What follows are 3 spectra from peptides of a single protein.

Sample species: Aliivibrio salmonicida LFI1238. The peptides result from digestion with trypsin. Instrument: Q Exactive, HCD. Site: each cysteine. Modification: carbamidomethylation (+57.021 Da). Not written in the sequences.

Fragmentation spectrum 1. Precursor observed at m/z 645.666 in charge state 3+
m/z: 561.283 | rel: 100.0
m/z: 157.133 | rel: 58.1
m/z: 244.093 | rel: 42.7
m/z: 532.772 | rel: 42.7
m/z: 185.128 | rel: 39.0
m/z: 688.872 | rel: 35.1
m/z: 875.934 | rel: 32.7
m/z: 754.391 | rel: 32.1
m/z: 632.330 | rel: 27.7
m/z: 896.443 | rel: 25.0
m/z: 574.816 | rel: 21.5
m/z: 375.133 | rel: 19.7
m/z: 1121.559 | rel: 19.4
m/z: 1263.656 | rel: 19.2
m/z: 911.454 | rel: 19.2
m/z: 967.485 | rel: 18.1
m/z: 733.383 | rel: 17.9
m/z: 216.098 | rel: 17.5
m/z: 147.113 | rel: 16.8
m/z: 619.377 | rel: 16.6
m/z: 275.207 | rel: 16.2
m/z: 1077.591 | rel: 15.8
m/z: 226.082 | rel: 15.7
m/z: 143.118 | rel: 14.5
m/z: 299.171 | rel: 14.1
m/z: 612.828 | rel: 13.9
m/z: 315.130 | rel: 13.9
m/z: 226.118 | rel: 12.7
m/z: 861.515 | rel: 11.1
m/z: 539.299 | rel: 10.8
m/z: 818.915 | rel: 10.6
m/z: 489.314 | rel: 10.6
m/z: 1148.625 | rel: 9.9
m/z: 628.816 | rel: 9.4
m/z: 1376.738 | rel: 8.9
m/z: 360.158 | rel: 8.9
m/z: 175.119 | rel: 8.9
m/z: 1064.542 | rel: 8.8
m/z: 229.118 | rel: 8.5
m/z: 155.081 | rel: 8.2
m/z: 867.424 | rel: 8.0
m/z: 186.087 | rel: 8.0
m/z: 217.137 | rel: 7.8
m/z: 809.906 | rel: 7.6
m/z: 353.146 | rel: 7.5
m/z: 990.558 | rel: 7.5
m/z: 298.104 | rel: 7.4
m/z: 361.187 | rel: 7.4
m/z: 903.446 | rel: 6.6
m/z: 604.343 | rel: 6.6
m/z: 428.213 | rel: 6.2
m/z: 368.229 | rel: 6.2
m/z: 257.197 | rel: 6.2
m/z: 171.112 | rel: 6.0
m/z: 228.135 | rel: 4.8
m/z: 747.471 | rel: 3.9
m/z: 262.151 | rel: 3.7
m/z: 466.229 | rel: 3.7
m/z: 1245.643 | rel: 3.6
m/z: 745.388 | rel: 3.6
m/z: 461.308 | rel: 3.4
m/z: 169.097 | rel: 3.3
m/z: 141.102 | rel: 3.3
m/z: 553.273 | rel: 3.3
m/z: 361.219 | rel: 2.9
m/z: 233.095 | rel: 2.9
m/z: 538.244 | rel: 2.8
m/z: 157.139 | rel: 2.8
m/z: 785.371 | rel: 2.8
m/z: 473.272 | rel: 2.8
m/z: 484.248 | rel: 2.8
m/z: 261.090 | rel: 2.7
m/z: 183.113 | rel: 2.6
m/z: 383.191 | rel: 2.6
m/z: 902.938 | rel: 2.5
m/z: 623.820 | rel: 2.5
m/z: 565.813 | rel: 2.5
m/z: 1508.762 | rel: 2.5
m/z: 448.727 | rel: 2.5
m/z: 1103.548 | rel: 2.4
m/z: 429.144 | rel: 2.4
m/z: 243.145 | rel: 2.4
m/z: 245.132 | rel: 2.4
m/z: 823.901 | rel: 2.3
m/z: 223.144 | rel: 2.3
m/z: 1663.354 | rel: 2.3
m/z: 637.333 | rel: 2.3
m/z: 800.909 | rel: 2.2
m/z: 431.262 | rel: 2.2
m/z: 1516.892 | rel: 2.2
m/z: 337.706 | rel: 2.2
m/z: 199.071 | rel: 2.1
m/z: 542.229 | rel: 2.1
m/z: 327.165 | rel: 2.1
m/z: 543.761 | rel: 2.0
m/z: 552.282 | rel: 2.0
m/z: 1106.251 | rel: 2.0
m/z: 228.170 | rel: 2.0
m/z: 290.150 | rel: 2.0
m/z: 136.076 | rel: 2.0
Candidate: LANEMLDASENKGTSVKK 99%
Fragment annotation: 147.113 -> y1, 275.207 -> y2, 461.308 -> y4, 619.377 -> y6, 747.471 -> y7, 861.515 -> y8, 431.262 -> y8++, 990.558 -> y9, 1077.591 -> y10, 539.299 -> y10++, 1148.625 -> y11, 574.816 -> y11++, 1263.656 -> y12, 632.330 -> y12++, 1376.738 -> y13, 688.872 -> y13++, 754.391 -> y14++, 818.915 -> y15++, 875.934 -> y16++, 911.454 -> y17++, 185.128 -> b2, 299.171 -> b3, 428.213 -> b4, 257.197 -> y2-H2O, 565.813 -> y11-H2O++, 1245.643 -> y12-H2O, 623.820 -> y12-NH3++, 745.388 -> y14-H2O++, 809.906 -> y15-H2O++, 867.424 -> y16-NH3++, 902.938 -> y17-NH3++, 542.229 -> b5-NH3, 157.133 -> a2, 186.087 -> int AN, 216.098 -> int NE-CO, 217.137 -> int ML-CO, 226.082 -> int NE-H2O, 228.170 -> int VK, 229.118 -> int LD, 233.095 -> int EM-CO, 243.145 -> int NK, 244.093 -> int NE, 245.132 -> int ML, 261.090 -> int EM, 315.130 -> int ANE, 360.158 -> int MLD, 375.133 -> int NEM

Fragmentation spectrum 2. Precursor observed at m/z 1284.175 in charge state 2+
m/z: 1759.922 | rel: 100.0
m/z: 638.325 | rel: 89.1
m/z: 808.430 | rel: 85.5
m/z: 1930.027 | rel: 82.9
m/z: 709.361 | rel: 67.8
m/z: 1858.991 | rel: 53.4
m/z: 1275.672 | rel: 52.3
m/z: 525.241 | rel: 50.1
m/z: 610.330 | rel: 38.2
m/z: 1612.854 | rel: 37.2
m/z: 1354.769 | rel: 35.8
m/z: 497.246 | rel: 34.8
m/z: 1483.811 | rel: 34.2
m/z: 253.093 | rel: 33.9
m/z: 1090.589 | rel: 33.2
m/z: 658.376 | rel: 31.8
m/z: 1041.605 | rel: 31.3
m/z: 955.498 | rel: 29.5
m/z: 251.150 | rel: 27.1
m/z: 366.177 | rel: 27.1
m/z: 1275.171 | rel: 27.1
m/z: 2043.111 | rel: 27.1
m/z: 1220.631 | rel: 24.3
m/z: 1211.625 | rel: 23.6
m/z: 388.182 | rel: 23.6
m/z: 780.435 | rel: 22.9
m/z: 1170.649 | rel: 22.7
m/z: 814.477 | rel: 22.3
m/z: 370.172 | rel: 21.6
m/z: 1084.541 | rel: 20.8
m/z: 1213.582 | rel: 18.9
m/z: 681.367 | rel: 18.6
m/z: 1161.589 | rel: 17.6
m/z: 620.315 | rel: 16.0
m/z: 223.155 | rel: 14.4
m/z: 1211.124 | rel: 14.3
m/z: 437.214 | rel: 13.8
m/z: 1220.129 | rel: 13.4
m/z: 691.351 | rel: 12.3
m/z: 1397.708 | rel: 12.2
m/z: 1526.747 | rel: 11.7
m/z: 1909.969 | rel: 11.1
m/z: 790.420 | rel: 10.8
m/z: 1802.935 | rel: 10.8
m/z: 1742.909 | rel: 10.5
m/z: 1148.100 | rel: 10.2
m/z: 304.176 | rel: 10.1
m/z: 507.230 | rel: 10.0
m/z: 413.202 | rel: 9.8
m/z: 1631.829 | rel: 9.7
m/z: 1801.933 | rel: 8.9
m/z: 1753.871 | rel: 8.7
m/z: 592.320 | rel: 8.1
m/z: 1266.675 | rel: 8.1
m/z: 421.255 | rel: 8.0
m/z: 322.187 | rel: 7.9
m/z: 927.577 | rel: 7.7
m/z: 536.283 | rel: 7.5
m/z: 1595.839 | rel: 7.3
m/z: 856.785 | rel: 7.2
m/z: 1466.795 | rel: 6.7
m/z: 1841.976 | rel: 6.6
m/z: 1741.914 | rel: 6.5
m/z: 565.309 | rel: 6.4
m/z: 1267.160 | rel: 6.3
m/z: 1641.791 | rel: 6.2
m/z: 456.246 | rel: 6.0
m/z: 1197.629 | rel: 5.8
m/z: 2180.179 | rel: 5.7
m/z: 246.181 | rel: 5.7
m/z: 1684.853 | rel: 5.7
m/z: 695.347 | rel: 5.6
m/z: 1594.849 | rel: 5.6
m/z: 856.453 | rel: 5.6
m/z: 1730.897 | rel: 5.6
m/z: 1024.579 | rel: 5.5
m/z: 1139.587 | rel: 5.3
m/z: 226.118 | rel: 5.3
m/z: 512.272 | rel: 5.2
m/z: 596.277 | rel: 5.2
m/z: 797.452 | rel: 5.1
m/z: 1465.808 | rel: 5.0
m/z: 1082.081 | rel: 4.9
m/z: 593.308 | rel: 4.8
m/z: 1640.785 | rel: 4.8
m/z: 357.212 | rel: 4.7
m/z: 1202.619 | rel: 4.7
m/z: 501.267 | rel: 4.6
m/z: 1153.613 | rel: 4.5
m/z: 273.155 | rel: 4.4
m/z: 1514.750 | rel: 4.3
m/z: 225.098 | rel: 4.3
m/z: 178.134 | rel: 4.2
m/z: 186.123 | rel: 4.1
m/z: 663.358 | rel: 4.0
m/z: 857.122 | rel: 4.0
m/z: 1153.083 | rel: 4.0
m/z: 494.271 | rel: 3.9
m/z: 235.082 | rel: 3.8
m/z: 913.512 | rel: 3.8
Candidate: SGKDHLAVFEEALENIRPSVEVK 99%
Fragment annotation: 246.181 -> y2, 658.376 -> y6, 814.477 -> y7, 1041.605 -> y9, 1170.649 -> y10, 1354.769 -> y12, 1483.811 -> y13, 1612.854 -> y14, 1759.922 -> y15, 1858.991 -> y16, 1930.027 -> y17, 2043.111 -> y18, 2180.179 -> y19, 1090.589 -> y19++, 1148.100 -> y20++, 273.155 -> b3, 388.182 -> b4, 525.241 -> b5, 638.325 -> b6, 709.361 -> b7, 808.430 -> b8, 955.498 -> b9, 1084.541 -> b10, 1213.582 -> b11, 1397.708 -> b13, 1526.747 -> b14, 1640.785 -> b15, 1753.871 -> b16, 1909.969 -> b17, 1161.589 -> b21++, 1211.124 -> b22++, 357.212 -> y3-H2O, 797.452 -> y7-NH3, 1024.579 -> y9-NH3, 1153.613 -> y10-NH3, 1465.808 -> y13-H2O, 1466.795 -> y13-NH3, 1594.849 -> y14-H2O, 1595.839 -> y14-NH3, 1741.914 -> y15-H2O, 1742.909 -> y15-NH3, 1841.976 -> y16-NH3, 1082.081 -> y19-NH3++, 1139.587 -> y20-NH3++, 370.172 -> b4-H2O, 507.230 -> b5-H2O, 620.315 -> b6-H2O, 691.351 -> b7-H2O, 790.420 -> b8-H2O, 1153.083 -> b21-NH3++, 1202.619 -> b22-NH3++, 497.246 -> a5, 610.330 -> a6, 681.367 -> a7, 780.435 -> a8, 1275.171 -> parent-H2O++, 1275.672 -> parent-NH3++, 186.123 -> int GK, 223.155 -> int HL-CO, 225.098 -> int DH-CO, 251.150 -> int HL, 253.093 -> int DH, 322.187 -> int HLA, 366.177 -> int DHL, 413.202 -> int PSVE, 421.255 -> int HLAV, 437.214 -> int DHLA, 494.271 -> int KDHL, 512.272 -> int PSVEV, 1211.625 -> b22++ 13C, 1641.791 -> b15 13C

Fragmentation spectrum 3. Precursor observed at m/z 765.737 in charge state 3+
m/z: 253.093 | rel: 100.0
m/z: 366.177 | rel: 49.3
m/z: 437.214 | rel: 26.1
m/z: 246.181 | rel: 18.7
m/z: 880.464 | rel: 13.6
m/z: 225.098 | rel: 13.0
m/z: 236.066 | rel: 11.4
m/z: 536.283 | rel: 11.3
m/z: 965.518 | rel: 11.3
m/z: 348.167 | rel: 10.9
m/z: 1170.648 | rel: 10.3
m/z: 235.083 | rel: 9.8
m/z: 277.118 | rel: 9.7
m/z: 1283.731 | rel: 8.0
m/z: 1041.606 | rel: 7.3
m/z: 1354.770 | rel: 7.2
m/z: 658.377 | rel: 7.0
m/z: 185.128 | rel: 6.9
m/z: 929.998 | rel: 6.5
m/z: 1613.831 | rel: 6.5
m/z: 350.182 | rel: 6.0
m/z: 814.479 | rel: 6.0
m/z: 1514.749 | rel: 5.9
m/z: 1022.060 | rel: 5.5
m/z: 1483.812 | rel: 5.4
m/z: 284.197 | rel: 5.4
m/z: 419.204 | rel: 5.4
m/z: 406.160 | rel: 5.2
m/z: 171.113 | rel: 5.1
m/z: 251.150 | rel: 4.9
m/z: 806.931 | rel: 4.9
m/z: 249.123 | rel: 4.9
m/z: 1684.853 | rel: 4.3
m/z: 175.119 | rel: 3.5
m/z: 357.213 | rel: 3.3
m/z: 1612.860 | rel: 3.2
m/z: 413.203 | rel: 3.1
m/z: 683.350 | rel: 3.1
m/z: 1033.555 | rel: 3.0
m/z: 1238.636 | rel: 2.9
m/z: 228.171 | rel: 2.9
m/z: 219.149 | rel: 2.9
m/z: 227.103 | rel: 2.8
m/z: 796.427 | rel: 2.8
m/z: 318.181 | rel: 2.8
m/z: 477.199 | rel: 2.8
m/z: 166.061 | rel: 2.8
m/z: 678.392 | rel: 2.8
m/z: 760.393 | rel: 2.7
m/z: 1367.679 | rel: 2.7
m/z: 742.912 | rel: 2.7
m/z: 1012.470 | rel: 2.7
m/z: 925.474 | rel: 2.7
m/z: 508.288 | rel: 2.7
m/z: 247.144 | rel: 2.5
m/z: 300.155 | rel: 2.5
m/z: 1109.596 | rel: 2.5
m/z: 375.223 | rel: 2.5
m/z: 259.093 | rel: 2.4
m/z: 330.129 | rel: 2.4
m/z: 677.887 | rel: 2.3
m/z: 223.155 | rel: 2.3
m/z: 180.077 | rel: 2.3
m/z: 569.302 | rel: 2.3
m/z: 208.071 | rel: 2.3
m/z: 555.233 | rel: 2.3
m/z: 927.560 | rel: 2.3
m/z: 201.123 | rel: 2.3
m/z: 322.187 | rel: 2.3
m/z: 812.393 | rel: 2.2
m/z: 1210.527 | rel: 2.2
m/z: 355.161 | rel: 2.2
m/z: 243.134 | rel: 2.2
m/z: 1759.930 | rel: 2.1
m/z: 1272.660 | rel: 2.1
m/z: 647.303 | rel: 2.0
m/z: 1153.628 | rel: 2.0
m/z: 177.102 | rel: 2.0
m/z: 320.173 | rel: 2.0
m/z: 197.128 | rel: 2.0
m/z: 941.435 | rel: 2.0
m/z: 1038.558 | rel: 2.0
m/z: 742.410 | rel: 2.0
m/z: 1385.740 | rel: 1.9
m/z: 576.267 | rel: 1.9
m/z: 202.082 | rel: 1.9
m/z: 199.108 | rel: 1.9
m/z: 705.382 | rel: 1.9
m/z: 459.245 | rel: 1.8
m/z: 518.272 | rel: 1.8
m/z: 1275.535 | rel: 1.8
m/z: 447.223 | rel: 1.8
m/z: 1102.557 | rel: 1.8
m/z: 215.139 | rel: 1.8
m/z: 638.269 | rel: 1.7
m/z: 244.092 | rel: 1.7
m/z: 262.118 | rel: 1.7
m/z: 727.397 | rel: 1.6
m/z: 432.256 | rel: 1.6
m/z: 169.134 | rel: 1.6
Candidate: DHLAVFEEALENIRPSVEVK 99%
Fragment annotation: 246.181 -> y2, 375.223 -> y3, 658.377 -> y6, 814.479 -> y7, 927.560 -> y8, 1041.606 -> y9, 1170.648 -> y10, 1283.731 -> y11, 1354.770 -> y12, 677.887 -> y12++, 1483.812 -> y13, 742.410 -> y13++, 1612.860 -> y14, 806.931 -> y14++, 1759.930 -> y15, 880.464 -> y15++, 929.998 -> y16++, 965.518 -> y17++, 1022.060 -> y18++, 727.397 -> y19+++, 253.093 -> b2, 366.177 -> b3, 437.214 -> b4, 536.283 -> b5, 683.350 -> b6, 812.393 -> b7, 941.435 -> b8, 1012.470 -> b9, 228.171 -> y2-H2O, 357.213 -> y3-H2O, 1153.628 -> y10-NH3, 235.083 -> b2-H2O, 348.167 -> b3-H2O, 419.204 -> b4-H2O, 518.272 -> b5-H2O, 225.098 -> a2, 508.288 -> a5, 171.113 -> int AV, 185.128 -> int LA, 215.139 -> int LE-CO, 219.149 -> int VF-CO, 223.155 -> int HL-CO, 243.134 -> int LE, 244.092 -> int EN, 247.144 -> int VF, 249.123 -> int FE-CO, 251.150 -> int HL, 259.093 -> int EE, 277.118 -> int FE, 284.197 -> int LAV, 318.181 -> int AVF, 322.187 -> int HLA, 330.129 -> int EEA, 406.160 -> int FEE, 413.203 -> int PSVE, 447.223 -> int AVFE, 477.199 -> int FEEA, 678.392 -> y12++ 13C, 742.912 -> y13++ 13C

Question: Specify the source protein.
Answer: Small ribosomal subunit protein uS7 (rpsG, B6EPR6).

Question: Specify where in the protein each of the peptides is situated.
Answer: SGKDHLAVFEEALENIRPSVEVK (54-76), DHLAVFEEALENIRPSVEVK (57-76), LANEMLDASENKGTSVKK (120-137).

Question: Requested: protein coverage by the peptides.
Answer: 26% (41 of 156 residues).